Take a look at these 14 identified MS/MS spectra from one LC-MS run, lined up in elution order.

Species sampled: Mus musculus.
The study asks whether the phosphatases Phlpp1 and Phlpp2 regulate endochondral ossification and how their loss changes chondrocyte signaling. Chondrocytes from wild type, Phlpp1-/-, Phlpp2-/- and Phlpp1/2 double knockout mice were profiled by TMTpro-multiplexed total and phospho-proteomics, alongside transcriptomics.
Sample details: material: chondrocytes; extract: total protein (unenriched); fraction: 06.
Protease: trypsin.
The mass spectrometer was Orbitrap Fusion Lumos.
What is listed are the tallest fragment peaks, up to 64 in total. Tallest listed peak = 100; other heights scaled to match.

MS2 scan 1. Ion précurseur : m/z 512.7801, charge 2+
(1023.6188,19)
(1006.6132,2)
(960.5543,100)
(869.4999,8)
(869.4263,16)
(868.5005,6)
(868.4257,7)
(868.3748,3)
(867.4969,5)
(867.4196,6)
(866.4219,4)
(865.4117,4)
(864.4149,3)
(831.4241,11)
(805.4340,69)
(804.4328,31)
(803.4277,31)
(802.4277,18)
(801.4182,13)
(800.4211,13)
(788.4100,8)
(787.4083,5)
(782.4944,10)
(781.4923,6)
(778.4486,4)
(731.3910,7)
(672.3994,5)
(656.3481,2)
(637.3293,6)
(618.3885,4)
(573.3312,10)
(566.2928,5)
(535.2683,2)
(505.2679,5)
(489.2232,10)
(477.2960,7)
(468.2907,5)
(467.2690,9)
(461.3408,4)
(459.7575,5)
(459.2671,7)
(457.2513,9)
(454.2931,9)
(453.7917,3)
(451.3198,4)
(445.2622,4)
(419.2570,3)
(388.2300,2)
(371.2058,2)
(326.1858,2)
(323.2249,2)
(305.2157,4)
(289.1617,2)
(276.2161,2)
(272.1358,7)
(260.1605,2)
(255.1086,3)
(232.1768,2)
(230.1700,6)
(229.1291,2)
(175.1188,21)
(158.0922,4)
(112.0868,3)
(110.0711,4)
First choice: [+304.2071]-GGM[+15.9949]AVNR [very likely, 90%]
Modifications: a TMTpro tag on the N-terminus and oxidation on M3
Intensity explained: 14%
Bonds covered: 5 of 6
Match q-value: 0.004
Protein match: Bifunctional coenzyme A synthase (Coasy, Q9DBL7)
Precursor neutral mass: 1023.546 Da
Labelled peaks: 112.09: imm R-NH3; 158.09: y1-NH3; 175.12: y1; 272.14: y2-NH3; 289.16: y2; 305.22: cleaved tag; 371.21: y3-NH3; 388.23: y3; 419.26: b2; 459.27: y4; 566.29: b3; 573.33: b4-CH4SO; 637.33: b4; 672.40: b5-CH4SO

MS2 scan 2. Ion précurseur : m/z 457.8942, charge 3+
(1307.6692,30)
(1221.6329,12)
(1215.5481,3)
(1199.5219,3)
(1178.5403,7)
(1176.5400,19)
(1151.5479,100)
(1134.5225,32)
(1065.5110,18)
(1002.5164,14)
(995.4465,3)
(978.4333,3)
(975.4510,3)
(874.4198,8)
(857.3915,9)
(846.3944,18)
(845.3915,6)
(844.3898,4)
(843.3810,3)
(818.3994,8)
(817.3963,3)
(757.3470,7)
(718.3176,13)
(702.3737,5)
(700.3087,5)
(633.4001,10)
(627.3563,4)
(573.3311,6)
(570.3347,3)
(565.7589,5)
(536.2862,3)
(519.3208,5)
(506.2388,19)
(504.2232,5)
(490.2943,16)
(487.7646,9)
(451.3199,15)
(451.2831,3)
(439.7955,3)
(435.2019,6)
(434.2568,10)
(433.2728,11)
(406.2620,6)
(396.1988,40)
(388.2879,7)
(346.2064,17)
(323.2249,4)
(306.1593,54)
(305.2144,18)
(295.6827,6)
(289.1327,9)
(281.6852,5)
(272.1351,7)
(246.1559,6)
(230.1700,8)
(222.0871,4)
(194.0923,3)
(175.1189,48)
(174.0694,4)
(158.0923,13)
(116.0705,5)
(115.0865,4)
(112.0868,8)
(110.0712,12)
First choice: [+304.2071]-EREM[+15.9949]AEMR [near certain, 99%]
Modifications: a TMTpro tag on the N-terminus and oxidation on M4
Intensity explained: 33%
Bonds covered: 6 of 7
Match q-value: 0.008
Protein match: Prelamin-A/C (Lmna, P48678)
Precursor neutral mass: 1370.661 Da
Labelled peaks: 112.09: imm R-NH3; 158.09: y1-NH3; 175.12: y1; 289.13: y2-NH3; 295.68: b2^2; 305.21: cleaved tag; 306.16: y2; 406.26: a1; 434.26: b1; 435.20: y3; 504.22: internal REM[+15.9949]A; 506.24: y4; 573.33: b2-NH3; 702.37: b3-NH3; 718.32: y6-CH4SO; 874.42: y7-CH4SO; 1002.52: b6-CH4SO

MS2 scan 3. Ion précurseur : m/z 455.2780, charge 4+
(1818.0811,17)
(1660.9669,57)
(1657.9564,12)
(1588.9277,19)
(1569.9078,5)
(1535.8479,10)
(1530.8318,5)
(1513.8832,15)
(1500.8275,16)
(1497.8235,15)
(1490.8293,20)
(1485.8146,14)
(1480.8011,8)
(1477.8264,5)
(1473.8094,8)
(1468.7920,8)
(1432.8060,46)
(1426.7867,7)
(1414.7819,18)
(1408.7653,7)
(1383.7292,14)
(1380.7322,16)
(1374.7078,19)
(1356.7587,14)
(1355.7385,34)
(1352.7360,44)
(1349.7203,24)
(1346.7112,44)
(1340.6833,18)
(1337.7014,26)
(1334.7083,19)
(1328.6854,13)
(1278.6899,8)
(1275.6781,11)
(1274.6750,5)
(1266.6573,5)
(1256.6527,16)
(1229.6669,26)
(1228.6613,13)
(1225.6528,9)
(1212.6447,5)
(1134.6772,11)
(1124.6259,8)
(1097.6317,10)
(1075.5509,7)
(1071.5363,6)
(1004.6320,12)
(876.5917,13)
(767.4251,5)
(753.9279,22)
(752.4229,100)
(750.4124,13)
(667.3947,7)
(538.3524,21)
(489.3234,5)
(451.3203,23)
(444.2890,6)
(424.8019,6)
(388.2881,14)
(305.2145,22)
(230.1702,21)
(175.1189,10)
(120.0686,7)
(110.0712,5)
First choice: [+304.2071]-RK[+304.2071]EEESK[+304.2071] [very likely, 90%]
Modifications: a TMTpro tag on the N-terminus, a TMTpro tag on K2 and a TMTpro tag on K7
Intensity explained: 12%
Bonds covered: 3 of 6
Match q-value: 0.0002
Protein match: Nucleobindin-2 (Nucb2, P81117)
Precursor neutral mass: 1817.083 Da
Labelled peaks: 305.21: cleaved tag; 451.32: y1; 538.35: y2; 667.39: y3; 876.59: b2-NH3; 1004.63: b3-H2O; 1134.68: b4-NH3; 1818.08: p

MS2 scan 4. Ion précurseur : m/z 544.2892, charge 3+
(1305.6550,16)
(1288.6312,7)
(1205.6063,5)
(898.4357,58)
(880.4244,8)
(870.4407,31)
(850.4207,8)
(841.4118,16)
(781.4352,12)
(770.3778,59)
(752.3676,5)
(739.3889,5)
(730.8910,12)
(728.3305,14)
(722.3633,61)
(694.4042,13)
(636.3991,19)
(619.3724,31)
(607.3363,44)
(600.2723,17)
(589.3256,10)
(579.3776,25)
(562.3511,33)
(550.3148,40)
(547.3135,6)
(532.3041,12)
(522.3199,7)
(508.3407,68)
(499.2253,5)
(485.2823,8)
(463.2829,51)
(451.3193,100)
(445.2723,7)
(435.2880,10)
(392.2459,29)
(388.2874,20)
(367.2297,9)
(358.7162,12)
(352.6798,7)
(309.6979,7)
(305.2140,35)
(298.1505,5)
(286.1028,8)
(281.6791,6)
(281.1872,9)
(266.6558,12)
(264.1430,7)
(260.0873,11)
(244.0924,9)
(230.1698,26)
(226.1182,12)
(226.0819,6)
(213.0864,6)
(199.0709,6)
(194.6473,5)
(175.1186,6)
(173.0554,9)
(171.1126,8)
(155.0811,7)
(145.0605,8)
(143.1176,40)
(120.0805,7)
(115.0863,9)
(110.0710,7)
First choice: [+304.2071]-SASGDQSDQK[+304.2071] [near certain, 99%]
Modifications: a TMTpro tag on the N-terminus and a TMTpro tag on K10
Intensity explained: 44%
Bonds covered: 9 of 9
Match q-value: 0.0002
Protein match: Prolyl 4-hydroxylase subunit alpha-1 (P4ha1, Q60715)
Precursor neutral mass: 1629.846 Da
Labelled peaks: 260.09: internal SGD; 281.68: y2-NH3^2; 305.21: cleaved tag; 392.25: b1; 435.29: a2; 445.27: b2-H2O; 451.32: y1; 463.28: b2; 522.32: a3; 532.30: b3-H2O; 550.31: b3; 562.35: y2-NH3; 579.38: y2; 589.33: b4-H2O; 607.34: b4; 694.40: y3; 722.36: b5; 781.44: y4; 850.42: b6

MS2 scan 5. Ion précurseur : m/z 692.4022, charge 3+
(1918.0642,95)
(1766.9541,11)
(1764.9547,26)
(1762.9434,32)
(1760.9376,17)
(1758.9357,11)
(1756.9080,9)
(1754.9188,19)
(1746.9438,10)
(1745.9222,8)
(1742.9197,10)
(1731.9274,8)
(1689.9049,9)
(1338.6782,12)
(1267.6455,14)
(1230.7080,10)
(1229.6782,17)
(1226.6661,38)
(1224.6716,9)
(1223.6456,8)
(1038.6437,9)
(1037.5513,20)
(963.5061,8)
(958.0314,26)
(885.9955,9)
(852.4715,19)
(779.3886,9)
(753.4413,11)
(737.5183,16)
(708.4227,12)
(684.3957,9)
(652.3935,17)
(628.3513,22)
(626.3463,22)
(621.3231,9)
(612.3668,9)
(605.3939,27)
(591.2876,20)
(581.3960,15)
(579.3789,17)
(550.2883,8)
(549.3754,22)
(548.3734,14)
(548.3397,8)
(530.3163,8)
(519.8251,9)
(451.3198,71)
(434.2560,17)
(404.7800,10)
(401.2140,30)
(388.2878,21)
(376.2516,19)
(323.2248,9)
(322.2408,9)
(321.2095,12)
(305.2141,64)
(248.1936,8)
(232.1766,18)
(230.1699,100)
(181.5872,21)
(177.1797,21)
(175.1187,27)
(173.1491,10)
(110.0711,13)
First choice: [+304.2071]-K[+304.2071]ATEGQGSEQK[+304.2071] [near certain, 99%]
Modifications: a TMTpro tag on the N-terminus, a TMTpro tag on K1 and a TMTpro tag on K11
Intensity explained: 25%
Bonds covered: 8 of 10
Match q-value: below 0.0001
Protein match: Antithrombin-III (SERPINC1, P41361)
Precursor neutral mass: 2074.185 Da
Labelled peaks: 305.21: cleaved tag; 404.78: b2^2; 451.32: y1; 519.83: b4^2; 548.34: b5^2; 579.38: y2; 612.37: b6^2; 684.40: b8^2; 708.42: y3; 737.52: b1; 852.47: y5; 963.51: y6-NH3; 1037.55: y7; 1038.64: b4; 1267.65: y9; 1338.68: y10

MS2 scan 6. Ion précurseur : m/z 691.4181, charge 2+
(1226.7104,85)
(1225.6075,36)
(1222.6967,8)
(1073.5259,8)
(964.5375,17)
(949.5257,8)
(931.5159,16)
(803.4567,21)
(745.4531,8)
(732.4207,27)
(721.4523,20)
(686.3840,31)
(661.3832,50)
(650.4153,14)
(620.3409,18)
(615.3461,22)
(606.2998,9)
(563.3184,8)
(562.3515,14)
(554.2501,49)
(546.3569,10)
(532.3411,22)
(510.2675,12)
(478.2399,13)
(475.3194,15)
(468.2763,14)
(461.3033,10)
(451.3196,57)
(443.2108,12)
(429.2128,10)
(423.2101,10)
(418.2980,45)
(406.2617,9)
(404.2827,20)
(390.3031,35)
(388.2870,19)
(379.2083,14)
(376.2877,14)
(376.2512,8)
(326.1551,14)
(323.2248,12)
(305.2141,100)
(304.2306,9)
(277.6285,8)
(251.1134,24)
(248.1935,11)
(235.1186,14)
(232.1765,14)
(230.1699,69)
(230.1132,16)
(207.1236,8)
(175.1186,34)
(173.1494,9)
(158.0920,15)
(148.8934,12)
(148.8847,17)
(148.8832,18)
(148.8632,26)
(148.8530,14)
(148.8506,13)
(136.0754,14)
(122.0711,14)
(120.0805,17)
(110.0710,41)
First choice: [+304.2071]-IGADAAQK[+304.2071] [near certain, 99%]
Modifications: a TMTpro tag on the N-terminus and a TMTpro tag on K8
Intensity explained: 32%
Bonds covered: 7 of 7
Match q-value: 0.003
Protein match: Mediator of RNA polymerase II transcription subunit 8 (Med8, Q9D7W5)
Precursor neutral mass: 1380.822 Da
Labelled peaks: 305.21: cleaved tag; 390.30: a1; 418.30: b1; 451.32: y1; 475.32: b2; 546.36: b3; 562.35: y2-NH3; 650.42: y3; 661.38: b4; 721.45: y4; 732.42: b5; 803.46: b6; 931.52: b7; 964.54: y7

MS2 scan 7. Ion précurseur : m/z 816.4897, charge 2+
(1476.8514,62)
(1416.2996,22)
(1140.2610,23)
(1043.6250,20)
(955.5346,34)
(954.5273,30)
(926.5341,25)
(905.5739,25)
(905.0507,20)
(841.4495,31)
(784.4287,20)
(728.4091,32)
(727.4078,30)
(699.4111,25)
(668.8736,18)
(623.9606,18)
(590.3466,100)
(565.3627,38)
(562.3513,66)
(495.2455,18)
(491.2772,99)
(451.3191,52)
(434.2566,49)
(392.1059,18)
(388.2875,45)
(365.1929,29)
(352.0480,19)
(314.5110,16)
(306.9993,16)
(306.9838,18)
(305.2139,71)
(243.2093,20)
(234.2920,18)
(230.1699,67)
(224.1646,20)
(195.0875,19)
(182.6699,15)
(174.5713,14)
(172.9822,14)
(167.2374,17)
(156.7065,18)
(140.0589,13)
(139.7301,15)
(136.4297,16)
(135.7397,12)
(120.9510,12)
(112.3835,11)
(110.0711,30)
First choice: [+304.2071]-EGVHGGLINK[+304.2071] [near certain, 99%]
Modifications: a TMTpro tag on the N-terminus and a TMTpro tag on K10
Intensity explained: 54%
Bonds covered: 9 of 9
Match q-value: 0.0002
Protein match: Profilin-1 (Pfn1, P62962)
Precursor neutral mass: 1630.965 Da
Labelled peaks: 110.07: imm H; 195.09: internal HG; 305.21: cleaved tag; 365.19: internal HGGL; 434.26: b1; 451.32: y1; 491.28: b2; 562.35: a3; 565.36: y2; 590.35: b3; 699.41: a4; 727.41: b4; 784.43: b5; 841.45: b6; 905.57: y6; 926.53: a7; 954.53: b7; 955.53: b7+i

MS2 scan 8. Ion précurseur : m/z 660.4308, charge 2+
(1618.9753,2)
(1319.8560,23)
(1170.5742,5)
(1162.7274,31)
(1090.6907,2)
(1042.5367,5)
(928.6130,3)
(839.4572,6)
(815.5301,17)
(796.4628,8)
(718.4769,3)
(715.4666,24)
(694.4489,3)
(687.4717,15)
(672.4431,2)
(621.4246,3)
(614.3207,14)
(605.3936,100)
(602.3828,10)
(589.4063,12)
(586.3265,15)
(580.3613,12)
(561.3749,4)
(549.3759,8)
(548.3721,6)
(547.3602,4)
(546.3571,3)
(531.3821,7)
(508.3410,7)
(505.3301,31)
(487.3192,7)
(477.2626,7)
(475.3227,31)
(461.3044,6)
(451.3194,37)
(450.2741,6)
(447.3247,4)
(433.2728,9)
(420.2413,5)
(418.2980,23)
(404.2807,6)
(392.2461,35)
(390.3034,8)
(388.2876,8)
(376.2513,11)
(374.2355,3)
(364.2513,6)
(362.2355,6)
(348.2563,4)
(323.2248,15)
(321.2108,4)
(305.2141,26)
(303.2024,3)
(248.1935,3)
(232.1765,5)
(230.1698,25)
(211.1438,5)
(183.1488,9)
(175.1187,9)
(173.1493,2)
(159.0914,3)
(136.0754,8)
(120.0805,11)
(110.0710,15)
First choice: [+304.2071]-SLPIPGK[+304.2071] [near certain, 99%]
Modifications: a TMTpro tag on the N-terminus and a TMTpro tag on K7
Intensity explained: 46%
Bonds covered: 6 of 6
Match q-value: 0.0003
Precursor neutral mass: 1318.847 Da
Labelled peaks: 305.21: cleaved tag; 364.25: a1; 392.25: b1; 451.32: y1; 487.32: b2-H2O; 505.33: b2; 508.34: y2; 602.38: b3; 605.39: y3; 687.47: a4; 715.47: b4; 718.48: y4; 815.53: y5; 928.61: y6; 1319.86: p

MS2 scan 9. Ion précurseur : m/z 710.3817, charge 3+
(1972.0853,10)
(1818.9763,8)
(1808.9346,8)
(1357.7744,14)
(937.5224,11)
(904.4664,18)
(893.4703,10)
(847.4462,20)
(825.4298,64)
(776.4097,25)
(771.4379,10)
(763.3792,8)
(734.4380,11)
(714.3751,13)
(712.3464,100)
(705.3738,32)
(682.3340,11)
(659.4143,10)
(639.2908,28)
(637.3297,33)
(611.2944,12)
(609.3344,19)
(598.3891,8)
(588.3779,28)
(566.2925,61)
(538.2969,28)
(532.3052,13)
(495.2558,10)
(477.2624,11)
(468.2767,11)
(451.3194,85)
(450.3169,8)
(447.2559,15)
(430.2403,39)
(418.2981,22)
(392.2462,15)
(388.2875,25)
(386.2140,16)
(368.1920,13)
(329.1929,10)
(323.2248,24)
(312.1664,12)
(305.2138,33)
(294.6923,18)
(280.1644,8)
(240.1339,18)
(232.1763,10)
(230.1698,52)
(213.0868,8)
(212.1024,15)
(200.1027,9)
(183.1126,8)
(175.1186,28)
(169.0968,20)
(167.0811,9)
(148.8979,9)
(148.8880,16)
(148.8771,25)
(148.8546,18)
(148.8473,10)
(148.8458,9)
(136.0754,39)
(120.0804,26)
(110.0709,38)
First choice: [+304.2071]-YEDIPAAQFMAHK[+304.2071] [near certain, 99%]
Modifications: a TMTpro tag on the N-terminus and a TMTpro tag on K13
Intensity explained: 38%
Bonds covered: 7 of 12
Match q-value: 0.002
Protein match: Kelch-like ECH-associated protein 1 (Keap1, Q9Z2X8)
Precursor neutral mass: 2128.123 Da
Labelled peaks: 110.07: imm H; 120.08: imm F; 136.08: imm Y; 240.13: internal PAA; 294.69: y2^2; 305.21: cleaved tag; 368.19: internal PAAQ; 451.32: y1; 468.28: b1; 588.38: y2; 659.41: y3; 712.35: b3; 825.43: b4; 904.47: b5-H2O; 937.52: y5

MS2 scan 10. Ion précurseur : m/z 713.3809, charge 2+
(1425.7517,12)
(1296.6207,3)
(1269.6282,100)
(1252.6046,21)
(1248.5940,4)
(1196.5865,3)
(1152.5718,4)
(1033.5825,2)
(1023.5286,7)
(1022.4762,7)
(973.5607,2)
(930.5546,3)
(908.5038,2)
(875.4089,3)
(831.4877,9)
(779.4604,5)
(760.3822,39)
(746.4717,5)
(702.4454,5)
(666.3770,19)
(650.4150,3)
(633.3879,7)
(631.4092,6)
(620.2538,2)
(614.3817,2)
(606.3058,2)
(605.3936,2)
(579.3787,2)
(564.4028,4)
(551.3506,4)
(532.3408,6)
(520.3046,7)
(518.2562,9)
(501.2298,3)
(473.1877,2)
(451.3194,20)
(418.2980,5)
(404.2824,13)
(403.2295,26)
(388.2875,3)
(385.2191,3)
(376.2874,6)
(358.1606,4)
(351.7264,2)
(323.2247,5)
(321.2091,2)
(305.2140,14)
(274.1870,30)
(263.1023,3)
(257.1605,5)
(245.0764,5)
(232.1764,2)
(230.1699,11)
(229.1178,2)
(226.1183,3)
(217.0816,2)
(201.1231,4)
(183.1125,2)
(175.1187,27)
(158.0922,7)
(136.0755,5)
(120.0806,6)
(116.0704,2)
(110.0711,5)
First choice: [+304.2071]-VFDLEDEVR [near certain, 99%]
Modifications: a TMTpro tag on the N-terminus
Intensity explained: 51%
Bonds covered: 8 of 8
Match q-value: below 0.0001
Protein match: WD repeat-containing protein 18 (Wdr18, Q4VBE8)
Precursor neutral mass: 1424.747 Da
Labelled peaks: 120.08: imm F; 158.09: y1-NH3; 175.12: y1; 201.12: internal DL-CO; 217.08: internal ED-CO; 229.12: internal DL; 245.08: internal ED; 257.16: y2-NH3; 263.10: internal FD; 274.19: y2; 305.21: cleaved tag; 358.16: internal DLE; 376.29: a1; 385.22: y3-H2O; 403.23: y3; 404.28: b1; 473.19: internal DLED; 501.23: y4-NH3; 518.26: y4; 551.35: b2; 666.38: b3; 760.38: y6; 779.46: b4; 875.41: y7; 908.50: b5; 1022.48: y8; 1023.53: b6; 1152.57: b7; 1425.75: p

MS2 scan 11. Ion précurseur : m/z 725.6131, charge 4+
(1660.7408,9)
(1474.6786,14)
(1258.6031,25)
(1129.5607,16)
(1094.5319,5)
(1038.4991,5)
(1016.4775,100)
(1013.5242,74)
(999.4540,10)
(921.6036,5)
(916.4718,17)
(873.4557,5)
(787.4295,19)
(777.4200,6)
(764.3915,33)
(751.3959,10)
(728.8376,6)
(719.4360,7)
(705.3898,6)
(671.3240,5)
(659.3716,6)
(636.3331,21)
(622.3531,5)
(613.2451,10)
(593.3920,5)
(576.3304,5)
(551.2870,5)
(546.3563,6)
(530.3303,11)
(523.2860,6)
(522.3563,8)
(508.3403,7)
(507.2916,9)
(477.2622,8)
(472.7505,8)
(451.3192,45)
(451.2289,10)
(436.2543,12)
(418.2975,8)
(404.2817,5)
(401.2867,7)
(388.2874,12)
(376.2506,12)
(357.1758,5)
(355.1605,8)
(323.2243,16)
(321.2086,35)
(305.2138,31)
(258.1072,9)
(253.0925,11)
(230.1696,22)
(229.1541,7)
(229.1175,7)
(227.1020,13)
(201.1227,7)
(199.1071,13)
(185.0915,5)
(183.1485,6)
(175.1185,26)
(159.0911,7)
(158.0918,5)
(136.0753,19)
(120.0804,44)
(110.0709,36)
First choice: [+304.2071]-MAEQHDLETDADLLPEQEEIIR [near certain, 99%]
Modifications: a TMTpro tag on the N-terminus
Intensity explained: 62%
Bonds covered: 17 of 21
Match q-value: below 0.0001
Protein match: Proteasome adapter and scaffold protein ECM29 (Ecpas, Q6PDI5)
Precursor neutral mass: 2898.423 Da
Labelled peaks: 110.07: imm H; 158.09: y1-NH3; 175.12: y1; 199.11: internal PE-CO; 201.12: internal DL-CO; 227.10: internal PE; 229.12: internal DL; 253.09: internal HD; 258.11: internal EQ; 305.21: cleaved tag; 355.16: internal PEQ; 401.29: y3; 436.25: b1; 451.23: b5^2; 507.29: b2; 530.33: y4; 613.25: internal PEQEE; 636.33: b3; 659.37: y5; 671.32: b9-H2O^2; 728.84: b10-H2O^2; 764.39: b4; 787.43: y6; 916.47: y7; 999.45: b6-NH3; 1013.52: y8; 1016.48: b6; 1129.56: b7; 1258.60: b8; 1474.68: b10; 1660.74: b12

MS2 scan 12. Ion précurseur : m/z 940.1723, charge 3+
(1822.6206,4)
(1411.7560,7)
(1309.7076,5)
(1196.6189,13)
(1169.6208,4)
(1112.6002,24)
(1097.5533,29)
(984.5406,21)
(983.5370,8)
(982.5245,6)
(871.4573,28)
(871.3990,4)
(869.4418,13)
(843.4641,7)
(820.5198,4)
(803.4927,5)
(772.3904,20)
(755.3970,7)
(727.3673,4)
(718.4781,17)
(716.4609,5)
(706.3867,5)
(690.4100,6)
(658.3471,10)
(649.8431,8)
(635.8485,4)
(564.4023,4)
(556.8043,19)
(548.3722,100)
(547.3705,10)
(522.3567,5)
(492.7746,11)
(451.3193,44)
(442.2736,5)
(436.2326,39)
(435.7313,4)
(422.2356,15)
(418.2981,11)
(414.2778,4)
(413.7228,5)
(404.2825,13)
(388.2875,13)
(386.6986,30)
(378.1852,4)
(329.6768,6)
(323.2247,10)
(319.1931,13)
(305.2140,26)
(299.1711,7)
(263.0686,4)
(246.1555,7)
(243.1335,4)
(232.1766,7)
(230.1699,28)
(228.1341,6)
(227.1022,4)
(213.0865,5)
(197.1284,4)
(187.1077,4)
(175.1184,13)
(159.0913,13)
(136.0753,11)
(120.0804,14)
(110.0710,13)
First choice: [+304.2071]-HTDNVIQWLNAM[+15.9949]DEIGLPK[+304.2071] [near certain, 99%]
Modifications: a TMTpro tag on the N-terminus, oxidation on M12 and a TMTpro tag on K19
Intensity explained: 60%
Bonds covered: 11 of 18
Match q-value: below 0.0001
Precursor neutral mass: 2817.495 Da
Labelled peaks: 110.07: imm H; 159.09: imm W; 228.13: internal LN; 243.13: internal EI; 263.07: internal M[+15.9949]D; 299.17: internal LNA; 305.21: cleaved tag; 329.68: b3^2; 378.19: b4-NH3^2; 386.70: b4^2; 414.28: a1; 436.23: b5^2; 442.27: b1; 451.32: y1; 492.77: b6^2; 548.37: y2; 556.80: b7^2; 649.84: b8^2; 658.35: b3; 706.39: b9^2; 718.48: y4; 772.39: b4; 843.46: a5; 871.46: b5; 984.54: b6; 1112.60: b7; 1411.76: b9

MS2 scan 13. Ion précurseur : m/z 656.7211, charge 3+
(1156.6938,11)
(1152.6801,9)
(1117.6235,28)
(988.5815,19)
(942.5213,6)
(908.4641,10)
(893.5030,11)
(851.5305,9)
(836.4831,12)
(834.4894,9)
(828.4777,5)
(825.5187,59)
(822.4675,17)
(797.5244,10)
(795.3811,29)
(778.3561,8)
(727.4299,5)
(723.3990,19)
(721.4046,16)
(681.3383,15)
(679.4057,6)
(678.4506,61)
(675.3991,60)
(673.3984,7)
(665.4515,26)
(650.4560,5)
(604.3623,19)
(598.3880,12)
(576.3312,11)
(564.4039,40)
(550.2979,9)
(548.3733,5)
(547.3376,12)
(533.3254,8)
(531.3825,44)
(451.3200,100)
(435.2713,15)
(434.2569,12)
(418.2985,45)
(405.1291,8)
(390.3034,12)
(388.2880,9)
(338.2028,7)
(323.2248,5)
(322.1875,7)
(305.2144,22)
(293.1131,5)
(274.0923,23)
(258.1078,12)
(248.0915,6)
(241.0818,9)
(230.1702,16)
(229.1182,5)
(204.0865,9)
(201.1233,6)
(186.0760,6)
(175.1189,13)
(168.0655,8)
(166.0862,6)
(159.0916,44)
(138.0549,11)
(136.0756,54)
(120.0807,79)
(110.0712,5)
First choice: [+304.2071]-LIFFYEWTIK[+304.2071] [near certain, 99%]
Modifications: a TMTpro tag on the N-terminus and a TMTpro tag on K10
Intensity explained: 56%
Bonds covered: 9 of 9
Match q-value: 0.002
Protein match: Activator of 90 kDa heat shock protein ATPase homolog 1 (Ahsa1, Q8BK64)
Precursor neutral mass: 1967.141 Da
Labelled peaks: 120.08: imm F; 136.08: imm Y; 159.09: imm W; 293.11: internal YE; 305.21: cleaved tag; 390.30: a1; 418.30: b1; 451.32: y1; 531.38: b2; 564.40: y2; 650.46: a3; 665.45: y3; 678.45: b3; 797.52: a4; 825.52: b4; 851.53: y4; 988.58: b5; 1117.62: b6

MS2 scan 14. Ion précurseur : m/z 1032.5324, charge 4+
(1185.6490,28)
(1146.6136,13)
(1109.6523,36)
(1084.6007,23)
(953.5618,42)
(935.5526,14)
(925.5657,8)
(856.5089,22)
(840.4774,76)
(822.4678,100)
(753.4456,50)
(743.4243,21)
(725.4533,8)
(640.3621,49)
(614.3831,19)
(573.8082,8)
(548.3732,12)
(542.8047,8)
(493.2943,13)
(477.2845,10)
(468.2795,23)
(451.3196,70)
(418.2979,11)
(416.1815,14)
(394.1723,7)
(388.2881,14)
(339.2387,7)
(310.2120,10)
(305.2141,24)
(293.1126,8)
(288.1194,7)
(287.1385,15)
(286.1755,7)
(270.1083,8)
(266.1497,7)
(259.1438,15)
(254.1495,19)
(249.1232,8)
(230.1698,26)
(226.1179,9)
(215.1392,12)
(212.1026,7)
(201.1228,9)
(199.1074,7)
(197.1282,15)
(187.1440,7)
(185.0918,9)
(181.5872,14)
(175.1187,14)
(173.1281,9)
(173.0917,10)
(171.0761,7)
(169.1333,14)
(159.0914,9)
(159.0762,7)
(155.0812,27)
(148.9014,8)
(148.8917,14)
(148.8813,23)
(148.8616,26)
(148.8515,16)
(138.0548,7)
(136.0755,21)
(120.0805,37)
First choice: [+304.2071]-STFLSLMTSTASEAASYEFTTLTC[+57.0215]IPGVIEYK[+304.2071] [very likely, 90%]
Modifications: a TMTpro tag on the N-terminus, carbamidomethylation on C24 and a TMTpro tag on K32
Intensity explained: 67%
Bonds covered: 12 of 31
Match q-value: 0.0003
Protein match: Developmentally-regulated GTP-binding protein 2 (Drg2, Q9QXB9)
Precursor neutral mass: 4126.100 Da
Labelled peaks: 120.08: imm F; 136.08: imm Y; 155.08: internal PG; 159.08: internal AS; 173.09: internal TA; 173.13: internal LS-CO; 187.14: internal TL-CO; 197.13: internal TL-H2O; 201.12: internal LS; 215.14: internal TL; 249.12: internal TF; 254.15: internal PGV; 270.11: internal ASE-H2O; 288.12: internal ASE; 293.11: internal YE; 305.21: cleaved tag; 451.32: y1; 493.29: b2; 614.38: y2; 640.36: b3; 725.45: a4; 743.42: y3; 753.45: b4; 822.47: b5-H2O; 840.48: b5; 856.51: y4; 925.57: a6; 935.55: b6-H2O; 953.56: b6; 1084.60: b7; 1109.65: y7; 1185.65: b8